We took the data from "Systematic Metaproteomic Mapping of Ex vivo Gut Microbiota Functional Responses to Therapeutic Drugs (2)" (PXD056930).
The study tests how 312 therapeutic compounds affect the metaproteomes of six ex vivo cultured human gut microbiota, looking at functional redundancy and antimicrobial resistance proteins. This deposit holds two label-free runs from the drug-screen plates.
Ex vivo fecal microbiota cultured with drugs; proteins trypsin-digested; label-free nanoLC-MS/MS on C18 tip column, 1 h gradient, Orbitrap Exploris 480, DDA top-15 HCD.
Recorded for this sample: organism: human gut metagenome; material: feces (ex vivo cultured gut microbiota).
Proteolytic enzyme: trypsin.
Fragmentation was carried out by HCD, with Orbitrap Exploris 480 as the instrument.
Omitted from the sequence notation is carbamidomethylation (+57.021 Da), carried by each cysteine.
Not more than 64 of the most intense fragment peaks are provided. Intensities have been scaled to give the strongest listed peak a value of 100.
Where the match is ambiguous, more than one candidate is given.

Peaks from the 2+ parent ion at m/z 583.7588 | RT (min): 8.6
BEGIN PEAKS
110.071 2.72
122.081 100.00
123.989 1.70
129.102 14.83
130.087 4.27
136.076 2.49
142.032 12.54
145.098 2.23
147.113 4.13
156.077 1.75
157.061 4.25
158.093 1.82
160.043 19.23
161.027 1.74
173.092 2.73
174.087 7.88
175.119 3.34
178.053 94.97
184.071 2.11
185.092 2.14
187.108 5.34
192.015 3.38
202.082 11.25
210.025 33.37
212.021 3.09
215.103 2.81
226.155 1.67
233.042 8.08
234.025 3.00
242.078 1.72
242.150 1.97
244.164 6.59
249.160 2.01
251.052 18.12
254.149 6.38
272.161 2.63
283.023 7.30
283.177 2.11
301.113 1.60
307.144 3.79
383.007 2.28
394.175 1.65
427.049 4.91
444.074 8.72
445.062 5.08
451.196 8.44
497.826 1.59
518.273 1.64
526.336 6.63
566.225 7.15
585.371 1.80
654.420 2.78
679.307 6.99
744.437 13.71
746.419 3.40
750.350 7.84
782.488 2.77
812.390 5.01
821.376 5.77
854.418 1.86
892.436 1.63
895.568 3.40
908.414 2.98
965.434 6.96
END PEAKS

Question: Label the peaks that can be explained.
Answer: y1-H2O 129.102 | b2 202.082 | y4 451.196 | a2 174.087 | y7 750.350 | y5 566.225 | y6 679.307 | y10 965.434 | y8 821.376 | y1-NH3 130.087 | y1 147.113 | y2 307.144 | y9 908.414 | b2-H2O 184.071 | b3-NH3 242.078 | y3 394.175

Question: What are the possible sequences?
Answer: NSGSAALDGSCK
Chance of being right: 0.99

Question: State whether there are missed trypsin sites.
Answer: No.

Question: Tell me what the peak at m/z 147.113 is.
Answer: m/z 147.113 is labelled y1, which refers to the last residue (K), charge 1+.